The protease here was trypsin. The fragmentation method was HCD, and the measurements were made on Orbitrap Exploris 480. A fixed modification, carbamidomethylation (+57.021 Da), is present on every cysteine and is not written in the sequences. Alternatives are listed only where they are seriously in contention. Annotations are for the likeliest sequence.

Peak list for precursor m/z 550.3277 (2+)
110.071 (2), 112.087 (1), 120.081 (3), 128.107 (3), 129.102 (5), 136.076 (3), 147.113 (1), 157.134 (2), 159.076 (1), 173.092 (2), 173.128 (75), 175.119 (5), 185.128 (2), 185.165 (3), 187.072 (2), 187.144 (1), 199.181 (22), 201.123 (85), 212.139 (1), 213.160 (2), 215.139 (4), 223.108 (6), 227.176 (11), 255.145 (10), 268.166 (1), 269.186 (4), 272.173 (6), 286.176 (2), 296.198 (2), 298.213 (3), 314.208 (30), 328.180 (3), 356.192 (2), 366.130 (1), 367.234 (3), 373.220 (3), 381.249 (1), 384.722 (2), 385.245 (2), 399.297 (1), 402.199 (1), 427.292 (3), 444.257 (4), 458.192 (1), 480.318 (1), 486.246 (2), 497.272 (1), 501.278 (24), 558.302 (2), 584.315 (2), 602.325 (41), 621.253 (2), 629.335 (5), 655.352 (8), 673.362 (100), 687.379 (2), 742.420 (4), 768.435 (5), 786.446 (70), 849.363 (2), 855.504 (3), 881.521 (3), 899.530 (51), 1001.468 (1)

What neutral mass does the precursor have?
The calculation (m/z − 1.00728) × 2 returns 1098.641 Da.

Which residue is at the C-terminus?
Arginine (R)

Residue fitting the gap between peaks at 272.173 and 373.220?
The residue mass of threonine (T) is 101.048, which matches the gap of 101.047.

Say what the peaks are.
175.119 → y1
272.173 → y2
373.220 → y3
444.257 → y4
501.278 → y5
602.325 → y6
673.362 → y7
786.446 → y8
899.530 → y9
201.123 → b2
314.208 → b3
427.292 → b4
255.145 → y2-NH3
356.192 → y3-NH3
584.315 → y6-H2O
655.352 → y7-H2O
328.180 → y7-H2O^2+
768.435 → y8-H2O
384.722 → y8-H2O^2+
881.521 → y9-H2O
296.198 → b3-H2O
480.318 → b5-H2O
173.128 → a2
399.297 → a4
157.134 → internal IA-CO
159.076 → internal TG
173.092 → internal AT
185.128 → internal IA
185.165 → internal VI-CO
199.181 → internal II-CO
213.160 → internal VI
227.176 → internal II
268.166 → internal IAT-H2O
286.176 → internal IAT
298.213 → internal IIA
112.087 → R-NH3 immonium

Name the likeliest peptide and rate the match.
TVIIATGATPR (99%)